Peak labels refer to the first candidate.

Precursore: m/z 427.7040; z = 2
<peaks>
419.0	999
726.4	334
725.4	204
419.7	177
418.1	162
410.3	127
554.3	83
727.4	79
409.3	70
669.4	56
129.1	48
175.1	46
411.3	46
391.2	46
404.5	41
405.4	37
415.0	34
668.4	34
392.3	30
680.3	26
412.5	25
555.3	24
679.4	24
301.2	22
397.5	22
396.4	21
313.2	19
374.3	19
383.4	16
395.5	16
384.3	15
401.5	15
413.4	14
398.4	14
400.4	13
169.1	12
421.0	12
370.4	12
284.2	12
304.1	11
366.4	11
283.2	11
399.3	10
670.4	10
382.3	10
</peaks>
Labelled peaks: 175.1 y1; 301.2 b3; 391.2 y3; 419.0 precursor-H2O^2+; 554.3 y4; 555.3 y4 iso1; 669.4 y5; 670.4 y5 iso1; 680.3 b6; 726.4 y6; 727.4 y6 iso1
Shortlist:
1. KGN(deam)YSER	0.98
Modifications: deamidation on N3; Monoisotopic mass: 853.3930 Da; Matched intensity: 56%; Cleavages seen: 5 of 6; Stretches of unproven order: S5-E6

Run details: The sample comes from Homo sapiens. Sample details: strain: HEK293T; material: cells; treatment: bait: MALAT1-targeting guide RNA; method: CARPID proximity labelling, LC-MS/MS. The sample was digested using trypsin. Expect fragment mass errors of up to 0.5 m/z.